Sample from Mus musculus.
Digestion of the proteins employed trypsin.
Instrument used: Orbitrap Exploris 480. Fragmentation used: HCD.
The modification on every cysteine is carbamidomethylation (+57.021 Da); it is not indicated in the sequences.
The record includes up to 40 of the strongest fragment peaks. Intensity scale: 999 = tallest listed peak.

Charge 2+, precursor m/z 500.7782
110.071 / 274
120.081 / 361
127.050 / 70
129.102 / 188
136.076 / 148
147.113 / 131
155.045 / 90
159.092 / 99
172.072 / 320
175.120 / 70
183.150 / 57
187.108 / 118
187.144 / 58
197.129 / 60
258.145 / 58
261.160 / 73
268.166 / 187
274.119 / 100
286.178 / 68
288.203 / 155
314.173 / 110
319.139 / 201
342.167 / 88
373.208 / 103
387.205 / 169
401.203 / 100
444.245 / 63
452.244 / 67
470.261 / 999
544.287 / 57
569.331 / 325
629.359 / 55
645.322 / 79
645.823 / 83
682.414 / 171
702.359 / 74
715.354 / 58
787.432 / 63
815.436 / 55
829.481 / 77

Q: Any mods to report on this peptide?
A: No modifications to list.

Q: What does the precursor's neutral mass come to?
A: 999.542 Da, i.e. (m/z − 1.00728) × 2.

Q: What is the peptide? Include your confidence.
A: GNFLVPPEK
Conf.: very high, 99%

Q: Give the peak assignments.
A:
imm(F): 120.081
y1-H2O+: 129.102
y1+: 147.113
b2-NH3+: 155.045
b2+: 172.072
int. VP: 197.129
y2-H2O+: 258.145
int. FL: 261.160
b3+: 319.139
y3+: 373.208
y4+: 470.261
y5+: 569.331
y6+: 682.414
y7+: 829.481

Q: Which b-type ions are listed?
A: b2 and b3.